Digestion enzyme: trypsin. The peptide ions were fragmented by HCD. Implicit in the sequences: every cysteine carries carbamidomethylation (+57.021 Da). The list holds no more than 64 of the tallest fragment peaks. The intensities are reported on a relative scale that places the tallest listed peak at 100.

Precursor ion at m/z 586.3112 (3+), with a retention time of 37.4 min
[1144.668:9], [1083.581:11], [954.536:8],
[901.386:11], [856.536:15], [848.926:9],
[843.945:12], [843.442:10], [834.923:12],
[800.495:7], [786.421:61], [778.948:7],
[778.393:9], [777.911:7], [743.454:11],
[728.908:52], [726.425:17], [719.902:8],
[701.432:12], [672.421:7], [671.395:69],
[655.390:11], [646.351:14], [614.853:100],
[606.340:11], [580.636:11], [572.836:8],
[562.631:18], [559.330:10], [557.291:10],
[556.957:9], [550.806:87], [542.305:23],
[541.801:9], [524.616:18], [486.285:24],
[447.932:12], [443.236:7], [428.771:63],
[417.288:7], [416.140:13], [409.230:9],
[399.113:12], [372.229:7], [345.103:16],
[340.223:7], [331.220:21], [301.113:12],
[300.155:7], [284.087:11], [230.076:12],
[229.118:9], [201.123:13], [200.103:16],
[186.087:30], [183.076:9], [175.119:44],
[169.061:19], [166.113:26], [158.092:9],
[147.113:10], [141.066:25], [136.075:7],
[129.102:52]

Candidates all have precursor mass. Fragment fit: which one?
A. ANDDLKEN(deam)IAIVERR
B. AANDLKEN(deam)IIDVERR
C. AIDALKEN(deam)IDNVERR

A fits best. Matched b and y ions: 20 for A, 6 for B and 6 for C.

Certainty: 99%
Assignments: a(2) (158.092) | y(2)^2 (166.113) | b(2)-NH3 (169.061) | y(1) (175.119) | b(2) (186.087) | internal-DL-CO (201.123) | internal-DL (229.118) | internal-ND (230.076) | b(3)-NH3 (284.087) | internal-N(deam)IA (300.155) | b(3) (301.113) | y(2) (331.220) | internal-NDD (345.103) | y(6)^2 (372.229) | b(4)-NH3 (399.113) | b(4) (416.140) | y(7)^2 (428.771) | y(3)-NH3 (443.236) | y(8)^2 (486.285) | y(13)^3 (524.616) | y(9)-H2O^2 (541.801) | y(4)-NH3 (542.305) | y(9)^2 (550.806) | y(4) (559.330) | y(14)^3 (562.631) | parent-NH3^3 (580.636) | y(10)-NH3^2 (606.340) | y(10)^2 (614.853) | y(5)-NH3 (655.390) | y(11)^2 (671.395) | y(5) (672.421) | y(12)-H2O^2 (719.902) | y(6)-NH3 (726.425) | y(12)^2 (728.908) | y(6) (743.454) | y(13)-NH3^2 (777.911) | y(13)^2 (786.421) | y(14)-NH3^2 (834.923) | y(14)^2 (843.442) | y(14)^2 iso1 (843.945) | y(7) (856.536) | b(8) (901.386) | y(8)-NH3 (954.536) | y(9)-NH3 (1083.581)